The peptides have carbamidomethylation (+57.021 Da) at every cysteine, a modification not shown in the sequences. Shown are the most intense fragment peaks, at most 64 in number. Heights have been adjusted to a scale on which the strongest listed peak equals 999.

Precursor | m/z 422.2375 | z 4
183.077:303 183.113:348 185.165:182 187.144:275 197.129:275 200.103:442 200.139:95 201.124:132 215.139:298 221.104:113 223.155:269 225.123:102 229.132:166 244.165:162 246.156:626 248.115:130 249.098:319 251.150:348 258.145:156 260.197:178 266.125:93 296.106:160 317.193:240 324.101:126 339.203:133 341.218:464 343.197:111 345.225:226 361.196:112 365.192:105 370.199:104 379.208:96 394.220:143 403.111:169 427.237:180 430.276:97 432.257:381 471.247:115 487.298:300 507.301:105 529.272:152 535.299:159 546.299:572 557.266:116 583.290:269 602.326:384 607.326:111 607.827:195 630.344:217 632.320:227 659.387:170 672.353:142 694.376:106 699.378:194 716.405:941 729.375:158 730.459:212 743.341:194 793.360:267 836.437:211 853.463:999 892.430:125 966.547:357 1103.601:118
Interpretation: AQVGVQHLHGLNSVAR
Estimated confidence: 99%
Mods: none
Calculated monoisotopic mass: 1684.9121 Da
Error: +5.2 ppm
Species: Leishmania mexicana
Neutral mass: 1684.921 Da
Stretches of unproven order: A1-Q2, G4-Q6, A15-R16
Assignments: b2-NH3 183.08; b2 200.10; internal HL-CO 223.16; y2-NH3 229.13; y2 246.16; internal HL 251.15; internal SVA 258.15; internal QH 266.13; y3 345.23; internal VQH 365.19; internal QHL 379.21; y8^2 427.24; y4 432.26; y5-NH3 529.27; y5 546.30; y11-H2O^2 607.33; y11-NH3^2 607.83; y6 659.39; y13^2 694.38; y7-NH3 699.38; y7 716.41; y8-NH3 836.44; y8 853.46; y9 966.55; y10 1103.60

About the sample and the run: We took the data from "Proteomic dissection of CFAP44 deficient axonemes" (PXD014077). Sample: Leishmania mexicana MHOM/GT/2001/U1103. The sample: strain: MHOM/GT/2001/U1103 Cas9 T7; material: flagellar skeletons (axonemes) of promastigotes; genotype: parental (Cas9 T7); extract: detergent- and salt-insoluble flagellar skeleton fraction. Protein cleavage by trypsin. Recorded with HCD fragmentation (instrument: Q Exactive).